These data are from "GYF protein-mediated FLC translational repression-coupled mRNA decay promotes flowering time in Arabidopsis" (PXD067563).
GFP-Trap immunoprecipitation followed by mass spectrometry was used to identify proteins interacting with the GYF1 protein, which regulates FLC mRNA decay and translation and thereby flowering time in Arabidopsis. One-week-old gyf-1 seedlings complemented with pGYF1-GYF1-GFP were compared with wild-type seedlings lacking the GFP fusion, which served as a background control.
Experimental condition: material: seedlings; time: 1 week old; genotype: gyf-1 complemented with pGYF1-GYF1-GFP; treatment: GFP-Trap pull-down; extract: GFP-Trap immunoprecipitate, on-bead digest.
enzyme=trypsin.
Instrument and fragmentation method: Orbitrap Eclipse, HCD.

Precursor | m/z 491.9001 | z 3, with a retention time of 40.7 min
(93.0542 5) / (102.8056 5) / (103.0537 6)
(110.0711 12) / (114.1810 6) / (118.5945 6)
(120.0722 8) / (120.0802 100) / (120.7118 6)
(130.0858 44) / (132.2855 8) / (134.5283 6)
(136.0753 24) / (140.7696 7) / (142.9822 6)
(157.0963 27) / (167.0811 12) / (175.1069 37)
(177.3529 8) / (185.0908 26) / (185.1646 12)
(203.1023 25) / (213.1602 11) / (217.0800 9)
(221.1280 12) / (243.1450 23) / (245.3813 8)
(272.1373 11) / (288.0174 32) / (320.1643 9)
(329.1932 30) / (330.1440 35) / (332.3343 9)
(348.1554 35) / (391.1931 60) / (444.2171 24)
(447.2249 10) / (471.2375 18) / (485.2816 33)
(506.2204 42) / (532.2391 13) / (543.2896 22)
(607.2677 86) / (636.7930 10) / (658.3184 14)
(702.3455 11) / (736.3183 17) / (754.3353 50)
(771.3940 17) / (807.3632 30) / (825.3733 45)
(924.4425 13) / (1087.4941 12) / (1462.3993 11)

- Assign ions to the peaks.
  {"immonium F": 120.0802, "immonium Y": 136.0753, "a2": 175.1069, "b2-H2O": 185.0908, "b2": 203.1023, "internal TD": 217.0800, "internal PSY-H2O": 330.1440, "internal PSY": 348.1554, "y3": 391.1931, "internal PSYV": 447.2249, "y4": 506.2204, "b5-H2O": 532.2391, "y5": 607.2677, "b7-H2O": 702.3455, "y6-H2O": 736.3183, "y6": 754.3353, "y7-H2O": 807.3632, "y7": 825.3733, "y8": 924.4425}

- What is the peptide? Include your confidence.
  TTPSYVAFTDSER, 99%